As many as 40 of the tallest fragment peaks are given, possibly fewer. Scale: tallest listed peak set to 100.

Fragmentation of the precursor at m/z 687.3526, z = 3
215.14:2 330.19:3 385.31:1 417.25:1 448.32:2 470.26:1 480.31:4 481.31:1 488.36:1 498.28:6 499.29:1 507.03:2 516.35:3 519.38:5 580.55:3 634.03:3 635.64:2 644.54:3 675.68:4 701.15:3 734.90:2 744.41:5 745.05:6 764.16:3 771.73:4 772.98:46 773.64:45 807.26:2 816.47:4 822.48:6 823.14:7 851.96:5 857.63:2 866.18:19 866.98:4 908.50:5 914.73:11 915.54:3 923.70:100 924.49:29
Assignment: TLDSVGSLQFGHWLATATR (prob. 99%)
Modifications: none; Monoisotopic mass: 2059.0487 Da; Precursor error: -6.2 ppm; Matched intensity: 60%; Cleavages seen: 10 of 18; Order taken from the database: T1-L2, F10-L14, T16-R19
Marked peaks: 215.14 b2; 330.19 b3; 448.32 y4; 516.35 b5; 519.38 y5; 580.55 y10++; 644.54 y11++; 701.15 y12++; 744.41 y13++; 771.73 b14++; 772.98 y14++; 822.48 y15++; 866.18 y16++; 914.73 y17-H2O++; 923.70 y17++

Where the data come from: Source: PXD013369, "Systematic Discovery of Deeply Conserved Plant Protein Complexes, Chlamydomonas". Biological source: Chlamydomonas reinhardtii. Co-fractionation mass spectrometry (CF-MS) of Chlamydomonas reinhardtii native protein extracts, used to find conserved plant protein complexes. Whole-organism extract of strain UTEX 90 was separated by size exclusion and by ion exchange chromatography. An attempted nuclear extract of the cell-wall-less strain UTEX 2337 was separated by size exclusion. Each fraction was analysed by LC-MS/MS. The sample: run type: fraction series; strain: UTEX 2337 (cell wall-less); material: whole cells; extract: nuclear extract (CelLytic PN kit); method: size exclusion fractionation (BioSep-SEC-s4000), Orbitrap Fusion; fraction: 34. Peptides were generated by digestion with trypsin. Fragments were measured at unit resolution, so match them within 0.5 m/z.